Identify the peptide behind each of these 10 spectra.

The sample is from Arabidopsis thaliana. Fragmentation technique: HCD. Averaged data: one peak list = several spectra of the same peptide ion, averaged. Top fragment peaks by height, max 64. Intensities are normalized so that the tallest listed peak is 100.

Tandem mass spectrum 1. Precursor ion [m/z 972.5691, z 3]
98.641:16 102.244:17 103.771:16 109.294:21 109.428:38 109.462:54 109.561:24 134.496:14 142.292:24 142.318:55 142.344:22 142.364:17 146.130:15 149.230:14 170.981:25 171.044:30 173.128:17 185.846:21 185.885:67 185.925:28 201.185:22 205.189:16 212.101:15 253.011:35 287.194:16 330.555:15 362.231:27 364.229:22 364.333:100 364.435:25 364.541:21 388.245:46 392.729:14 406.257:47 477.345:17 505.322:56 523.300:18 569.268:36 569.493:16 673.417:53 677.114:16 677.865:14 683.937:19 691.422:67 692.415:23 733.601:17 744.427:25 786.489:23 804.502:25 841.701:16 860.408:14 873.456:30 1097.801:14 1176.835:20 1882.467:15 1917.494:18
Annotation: 406.257 b_1 | 505.322 b_2 | 673.417 b_4-H2O | 691.422 b_4 | 692.415 b_4 iso1 | 744.427 y_7 | 786.489 b_5-H2O | 804.502 b_5 | 873.456 y_8
Best hit: [iTRAQ8plex]-TVVSIPNGPSALAVK[iTRAQ8plex]EAAWGLAR (good, 90%)

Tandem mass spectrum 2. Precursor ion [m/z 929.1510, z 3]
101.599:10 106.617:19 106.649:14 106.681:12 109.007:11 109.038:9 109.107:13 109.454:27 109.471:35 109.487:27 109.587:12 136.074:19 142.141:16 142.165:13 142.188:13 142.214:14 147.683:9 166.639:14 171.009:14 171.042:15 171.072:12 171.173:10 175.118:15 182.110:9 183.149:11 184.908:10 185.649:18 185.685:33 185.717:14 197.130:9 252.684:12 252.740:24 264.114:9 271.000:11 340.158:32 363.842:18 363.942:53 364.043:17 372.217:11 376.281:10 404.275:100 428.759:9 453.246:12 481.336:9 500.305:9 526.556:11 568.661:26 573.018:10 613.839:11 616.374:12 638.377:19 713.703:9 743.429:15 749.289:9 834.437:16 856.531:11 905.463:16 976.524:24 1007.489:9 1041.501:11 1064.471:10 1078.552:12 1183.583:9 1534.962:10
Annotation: 136.074 Y immonium | 175.118 y_1 | 340.158 internal PNQ | 372.217 y_3-NH3 | 376.281 a_1 | 404.275 b_1 | 453.246 internal PNQL | 616.374 y_6 | 743.429 b_4 | 856.531 b_5 | 1007.489 y_9 | 1078.552 y_10
Best hit: [iTRAQ8plex]-VPNQLYLTMDDLADEFGIGTLR (good, 90%)

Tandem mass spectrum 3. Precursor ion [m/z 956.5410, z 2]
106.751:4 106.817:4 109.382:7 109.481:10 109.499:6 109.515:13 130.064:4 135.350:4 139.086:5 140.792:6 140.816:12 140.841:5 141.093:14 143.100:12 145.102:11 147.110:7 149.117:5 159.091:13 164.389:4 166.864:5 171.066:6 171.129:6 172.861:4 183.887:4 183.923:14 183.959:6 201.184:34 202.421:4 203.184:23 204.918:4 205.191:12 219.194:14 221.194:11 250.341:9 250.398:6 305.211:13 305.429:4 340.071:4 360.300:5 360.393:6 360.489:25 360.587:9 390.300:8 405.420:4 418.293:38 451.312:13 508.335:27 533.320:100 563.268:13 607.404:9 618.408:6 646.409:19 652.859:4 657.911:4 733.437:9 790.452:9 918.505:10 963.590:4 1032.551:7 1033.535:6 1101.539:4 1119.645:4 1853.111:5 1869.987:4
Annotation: 159.091 W immonium | 305.211 cleaved tag | 390.300 a_1 | 418.293 b_1 | 451.312 y_1 | 508.335 y_2 | 533.320 b_2 | 607.404 y_3 | 618.408 a_3 | 646.409 b_3 | 733.437 b_4 | 790.452 b_5 | 918.505 b_6 | 1032.551 b_7
Best hit: [iTRAQ8plex]-IDISGQNSWVGK[iTRAQ8plex] (firm, 99%)

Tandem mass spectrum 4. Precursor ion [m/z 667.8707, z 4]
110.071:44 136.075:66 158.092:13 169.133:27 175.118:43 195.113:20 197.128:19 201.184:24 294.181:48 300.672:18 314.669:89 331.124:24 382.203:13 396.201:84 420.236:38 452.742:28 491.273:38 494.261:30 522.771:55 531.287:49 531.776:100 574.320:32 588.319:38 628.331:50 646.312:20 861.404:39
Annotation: 110.071 H immonium | 136.075 Y immonium | 158.092 y_1-NH3 | 169.133 internal PV-CO | 175.118 y_1 | 195.113 internal PP | 197.128 internal PV | 294.181 internal PPV | 314.669 b_3^2 | 331.124 internal SQD | 396.201 b_4^2 | 420.236 b_1 | 452.742 b_5^2 | 491.273 b_2 | 494.261 b_6-H2O^2 | 522.771 b_7-H2O^2 | 531.287 y_4 | 531.776 b_7^2 | 588.319 b_8^2 | 628.331 b_3 | 646.312 y_5 | 861.404 y_7
Best hit: [iTRAQ8plex]-DAHYLTGLLPPVILSQDVQER (firm, 99%)

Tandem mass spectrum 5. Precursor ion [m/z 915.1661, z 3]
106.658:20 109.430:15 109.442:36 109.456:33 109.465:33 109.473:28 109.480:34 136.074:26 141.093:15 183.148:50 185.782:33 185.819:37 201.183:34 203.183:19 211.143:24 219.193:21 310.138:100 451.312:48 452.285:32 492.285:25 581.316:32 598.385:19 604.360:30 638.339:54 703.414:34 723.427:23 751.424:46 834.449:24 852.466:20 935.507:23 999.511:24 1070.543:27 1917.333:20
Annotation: 310.138 internal PPD | 451.312 y_1 | 452.285 b_1 | 581.316 b_2 | 598.385 y_2 | 638.339 b_3 | 723.427 a_4 | 751.424 b_4 | 834.449 b_5-H2O | 852.466 b_5 | 935.507 b_6-CH4SO | 999.511 b_6 | 1070.543 b_7
Best hit: [iTRAQ8plex]-FEGITM[Oxidation]APPDPILGVSEAFK[iTRAQ8plex] (good, 90%)

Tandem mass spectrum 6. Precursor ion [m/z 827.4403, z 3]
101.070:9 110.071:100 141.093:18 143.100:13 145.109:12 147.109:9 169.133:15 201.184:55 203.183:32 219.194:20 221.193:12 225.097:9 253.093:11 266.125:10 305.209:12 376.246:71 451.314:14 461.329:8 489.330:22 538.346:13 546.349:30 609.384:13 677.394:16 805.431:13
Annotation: 101.070 Q immonium | 110.071 H immonium | 225.097 internal DH-CO | 253.093 internal DH | 266.125 internal HQ | 305.209 cleaved tag | 376.246 b_1 | 451.314 y_1 | 461.329 a_2 | 489.330 b_2 | 538.346 y_2 | 546.349 b_3 | 609.384 y_3 | 677.394 b_4
Best hit: [iTRAQ8plex]-AIGMQVEDHQFDPVASK[iTRAQ8plex] (firm, 99%)

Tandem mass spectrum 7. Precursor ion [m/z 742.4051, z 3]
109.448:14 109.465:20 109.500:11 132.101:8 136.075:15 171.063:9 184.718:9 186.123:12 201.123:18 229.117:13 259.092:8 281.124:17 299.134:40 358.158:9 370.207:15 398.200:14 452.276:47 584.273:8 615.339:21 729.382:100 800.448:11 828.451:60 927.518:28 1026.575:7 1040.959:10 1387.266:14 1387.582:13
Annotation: 132.101 y_1 | 136.075 Y immonium | 201.123 internal VE-CO | 229.117 internal VE | 259.092 internal EE | 281.124 internal PSN-H2O | 299.134 internal PSN | 358.158 internal VEE | 398.200 internal PSNV | 452.276 b_1 | 615.339 b_2 | 729.382 b_3 | 800.448 a_4 | 828.451 b_4 | 927.518 b_5 | 1026.575 b_6
Best hit: [iTRAQ8plex]-FYNVVVEELPSNVADLL (good, 90%)

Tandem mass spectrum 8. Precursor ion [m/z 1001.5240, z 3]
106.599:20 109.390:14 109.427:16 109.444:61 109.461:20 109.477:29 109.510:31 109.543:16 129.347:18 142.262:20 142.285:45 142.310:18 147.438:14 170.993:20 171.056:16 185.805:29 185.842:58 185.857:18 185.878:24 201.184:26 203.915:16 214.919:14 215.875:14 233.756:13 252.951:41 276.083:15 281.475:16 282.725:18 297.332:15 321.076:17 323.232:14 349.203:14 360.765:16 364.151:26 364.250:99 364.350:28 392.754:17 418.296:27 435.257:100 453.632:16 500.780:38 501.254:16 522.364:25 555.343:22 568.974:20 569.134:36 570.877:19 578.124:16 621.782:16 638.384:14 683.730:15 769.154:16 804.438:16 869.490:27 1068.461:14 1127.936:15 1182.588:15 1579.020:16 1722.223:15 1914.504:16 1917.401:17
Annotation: 418.296 b_1 | 435.257 b_6^2 | 500.780 b_7^2 | 522.364 y_2 | 555.343 b_2 | 638.384 b_3-H2O | 869.490 b_6
Best hit: [iTRAQ8plex]-LHTGVGMIFLPQDDTFM[Oxidation]QEAK[iTRAQ8plex] (good, 90%)

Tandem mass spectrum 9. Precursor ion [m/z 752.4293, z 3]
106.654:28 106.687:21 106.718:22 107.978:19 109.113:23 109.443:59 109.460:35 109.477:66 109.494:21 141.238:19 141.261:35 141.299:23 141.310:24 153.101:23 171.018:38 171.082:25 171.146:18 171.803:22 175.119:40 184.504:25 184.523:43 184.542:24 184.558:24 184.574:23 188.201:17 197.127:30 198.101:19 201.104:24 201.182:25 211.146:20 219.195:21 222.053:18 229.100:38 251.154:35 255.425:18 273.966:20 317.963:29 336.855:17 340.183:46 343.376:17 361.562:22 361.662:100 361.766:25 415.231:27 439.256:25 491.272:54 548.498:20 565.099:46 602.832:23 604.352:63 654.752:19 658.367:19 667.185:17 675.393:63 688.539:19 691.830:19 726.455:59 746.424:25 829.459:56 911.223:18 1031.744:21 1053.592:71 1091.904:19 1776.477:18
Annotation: 175.119 y_1 | 340.183 internal PLE | 439.256 internal VPLE | 491.272 b_2 | 604.352 b_3 | 675.393 b_4 | 726.455 y_6 | 746.424 b_5 | 829.459 b_6-H2O | 1053.592 y_9
Best hit: [iTRAQ8plex]-GELAATAVNAPMVPLEVLR (good, 90%)

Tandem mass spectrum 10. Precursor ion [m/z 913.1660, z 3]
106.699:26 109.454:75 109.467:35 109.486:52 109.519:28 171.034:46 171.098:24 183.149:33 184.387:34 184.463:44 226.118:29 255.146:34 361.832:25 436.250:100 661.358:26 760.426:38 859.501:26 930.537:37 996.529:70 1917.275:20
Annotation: 226.118 internal PQ | 255.146 y_2-NH3 | 436.250 b_1 | 661.358 b_3 | 760.426 b_4 | 859.501 b_5 | 930.537 b_6 | 996.529 y_10
Best hit: [iTRAQ8plex]-MPQVVAPAAGPIGFTPMATPGVAPR (good, 90%)